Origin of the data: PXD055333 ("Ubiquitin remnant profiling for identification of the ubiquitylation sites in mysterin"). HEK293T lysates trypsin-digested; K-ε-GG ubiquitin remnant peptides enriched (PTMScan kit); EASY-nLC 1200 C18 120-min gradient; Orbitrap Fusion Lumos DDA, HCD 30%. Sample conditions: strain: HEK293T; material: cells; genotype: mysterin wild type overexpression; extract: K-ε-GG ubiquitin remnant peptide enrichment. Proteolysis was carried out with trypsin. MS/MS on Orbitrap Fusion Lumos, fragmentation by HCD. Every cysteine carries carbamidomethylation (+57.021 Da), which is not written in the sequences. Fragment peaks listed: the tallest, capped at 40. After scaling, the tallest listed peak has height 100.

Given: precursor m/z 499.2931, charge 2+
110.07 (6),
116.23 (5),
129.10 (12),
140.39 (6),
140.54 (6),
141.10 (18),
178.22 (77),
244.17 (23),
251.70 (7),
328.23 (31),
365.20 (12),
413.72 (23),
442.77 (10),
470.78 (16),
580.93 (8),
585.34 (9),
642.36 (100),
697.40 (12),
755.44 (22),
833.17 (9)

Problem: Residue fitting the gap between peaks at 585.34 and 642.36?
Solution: Observed 57.02, residue mass 57.02, matched to glycine (G).

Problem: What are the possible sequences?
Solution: K(gg)IGVNQPK
Confidence: high

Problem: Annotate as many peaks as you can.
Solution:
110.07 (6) ?,
116.23 (5) ?,
129.10 (12) y1-H2O,
140.39 (6) ?,
140.54 (6) ?,
141.10 (18) ?,
178.22 (77) ?,
244.17 (23) y2,
251.70 (7) ?,
328.23 (31) a2,
365.20 (12) ?,
413.72 (23) ?,
442.77 (10) ?,
470.78 (16) ?,
580.93 (8) ?,
585.34 (9) y5,
642.36 (100) y6,
697.40 (12) ?,
755.44 (22) y7,
833.17 (9) ?

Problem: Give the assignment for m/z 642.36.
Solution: What appears at m/z 642.36 is y6, namely the last 6 residues (GVNQPK), charge 1+.

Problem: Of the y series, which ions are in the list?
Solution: y2, y5, y6 and y7.